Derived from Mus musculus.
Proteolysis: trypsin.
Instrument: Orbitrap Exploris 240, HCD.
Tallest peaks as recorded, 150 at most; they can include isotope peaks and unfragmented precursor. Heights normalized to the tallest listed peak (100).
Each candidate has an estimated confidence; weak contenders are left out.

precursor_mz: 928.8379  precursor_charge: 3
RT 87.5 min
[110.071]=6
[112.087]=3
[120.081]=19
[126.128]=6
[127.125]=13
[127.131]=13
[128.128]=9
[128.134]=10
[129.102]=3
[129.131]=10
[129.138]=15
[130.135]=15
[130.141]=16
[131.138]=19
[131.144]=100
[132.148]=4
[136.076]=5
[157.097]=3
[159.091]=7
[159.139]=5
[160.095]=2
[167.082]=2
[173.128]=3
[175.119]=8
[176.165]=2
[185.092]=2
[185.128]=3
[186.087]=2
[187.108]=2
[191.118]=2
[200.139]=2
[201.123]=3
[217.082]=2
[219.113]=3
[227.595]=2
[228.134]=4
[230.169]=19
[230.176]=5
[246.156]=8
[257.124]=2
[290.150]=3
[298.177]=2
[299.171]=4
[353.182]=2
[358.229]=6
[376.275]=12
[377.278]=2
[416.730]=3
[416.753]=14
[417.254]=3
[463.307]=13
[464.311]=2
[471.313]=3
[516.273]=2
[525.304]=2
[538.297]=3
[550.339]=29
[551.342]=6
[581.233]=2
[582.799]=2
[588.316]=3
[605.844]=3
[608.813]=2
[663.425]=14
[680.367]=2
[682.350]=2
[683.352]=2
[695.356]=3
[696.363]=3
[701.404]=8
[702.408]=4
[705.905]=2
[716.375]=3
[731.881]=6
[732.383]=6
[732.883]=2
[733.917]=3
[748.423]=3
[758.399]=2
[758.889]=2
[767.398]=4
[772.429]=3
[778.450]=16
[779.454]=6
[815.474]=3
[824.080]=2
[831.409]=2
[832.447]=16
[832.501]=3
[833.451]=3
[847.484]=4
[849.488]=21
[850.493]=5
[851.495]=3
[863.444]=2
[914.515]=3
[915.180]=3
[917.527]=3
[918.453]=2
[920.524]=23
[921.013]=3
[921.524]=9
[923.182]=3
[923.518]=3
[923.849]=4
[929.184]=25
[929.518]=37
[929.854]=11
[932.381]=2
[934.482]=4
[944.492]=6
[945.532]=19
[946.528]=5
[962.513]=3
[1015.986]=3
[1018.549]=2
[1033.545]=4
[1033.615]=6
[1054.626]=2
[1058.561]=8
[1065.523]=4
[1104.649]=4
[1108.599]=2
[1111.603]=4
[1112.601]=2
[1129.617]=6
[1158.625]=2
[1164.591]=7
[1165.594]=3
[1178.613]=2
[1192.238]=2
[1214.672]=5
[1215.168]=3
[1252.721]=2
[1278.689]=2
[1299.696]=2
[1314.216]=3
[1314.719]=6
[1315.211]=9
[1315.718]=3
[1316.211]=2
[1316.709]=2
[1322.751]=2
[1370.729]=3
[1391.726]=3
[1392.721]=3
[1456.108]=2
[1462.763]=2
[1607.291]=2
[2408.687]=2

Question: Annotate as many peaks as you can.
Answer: y1 = 376.275 | y2 = 463.307 | y3 = 550.339 | y4 = 663.425 | y5 = 778.450 | y6 = 849.488 | y7 = 920.524 | y8 = 1033.615 | y9 = 1104.649 | y11 = 1322.751 | b5 = 847.484 | b6 = 962.513 | b7 = 1033.545 | b8 = 1164.591 | b8²⁺ = 582.799 | b10 = 1391.726 | b10²⁺ = 696.363 | b11 = 1462.763 | b11²⁺ = 731.881 | b12²⁺ = 767.398 | y6-NH3²⁺ = 416.730 | b12-H2O²⁺ = 758.399 | b12-NH3²⁺ = 758.889 | int IS-CO = 173.128 | int AL = 185.128 | int NA = 186.087 | int AF-CO = 191.118 | int LN-CO = 200.139 | int IS = 201.123 | int AF = 219.113 | int LN = 228.134 | int NAA = 257.124 | int AAF = 290.150 | int LNA = 299.171 | int DK[+229.1629]D = 588.316 | int QDK[+229.1629]D = 716.375 | int FQDK[+229.1629] = 748.423 | imm. F = 120.081 | cleaved tag = 230.169 | tag reporter = 126.128 | tag reporter = 127.125 | tag reporter = 127.131 | tag reporter = 128.128 | tag reporter = 128.134 | tag reporter = 129.131 | tag reporter = 129.138 | tag reporter = 130.135 | tag reporter = 130.141 | tag reporter = 131.138 | tag reporter = 131.144 | tag reporter+i = 132.148 | y1+i = 377.278 | y2+i = 464.311 | y3+i = 551.342 | b11²⁺+i = 732.383 | b11²⁺+2i = 732.883 | y5+i = 779.454 | y6+i = 850.493 | y6+2i = 851.495 | y7+i = 921.524 | b8+i = 1165.594 | b10+i = 1392.721

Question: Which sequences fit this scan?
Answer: VFQDK[+229.1629]DAMLNAAFALAADISSK[+229.1629]
Probability correct: 98%
Other possibilities: none